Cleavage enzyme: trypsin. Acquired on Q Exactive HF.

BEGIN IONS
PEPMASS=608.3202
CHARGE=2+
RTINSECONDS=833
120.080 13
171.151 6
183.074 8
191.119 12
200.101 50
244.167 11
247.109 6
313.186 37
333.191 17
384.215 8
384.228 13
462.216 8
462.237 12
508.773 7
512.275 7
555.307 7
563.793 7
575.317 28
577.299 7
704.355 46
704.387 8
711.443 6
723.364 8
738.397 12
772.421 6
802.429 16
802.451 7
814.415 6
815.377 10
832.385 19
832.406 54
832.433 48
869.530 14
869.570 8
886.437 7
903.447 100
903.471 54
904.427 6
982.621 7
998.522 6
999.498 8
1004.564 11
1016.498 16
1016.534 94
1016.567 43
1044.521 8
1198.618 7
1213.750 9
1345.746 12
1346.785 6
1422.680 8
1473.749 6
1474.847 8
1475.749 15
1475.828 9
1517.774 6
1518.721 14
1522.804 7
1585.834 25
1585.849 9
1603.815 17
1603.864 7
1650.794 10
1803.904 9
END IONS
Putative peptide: AQLAQELESAR
Conf.: high, 99%
Alternative assignments: none
Modified residues: none
Molecular formula: C50H86N16O19
Measured neutral mass: 1214.626 Da
Peak identities: 903.45 y(8), 1016.53 y(9), 832.41 y(7), 200.10 b(2), 704.36 y(6), 313.19 b(3), 575.32 y(5), 333.19 y(3), 384.23 b(4), 462.24 y(4), 815.38 y(7)-17, 999.50 y(9)-17, 183.07 b(2)-17, 508.77 y(9)(2+), 886.44 y(8)-17, 563.79 y(10)-18(2+), 512.28 b(5), 814.42 y(7)-18, 998.52 y(9)-18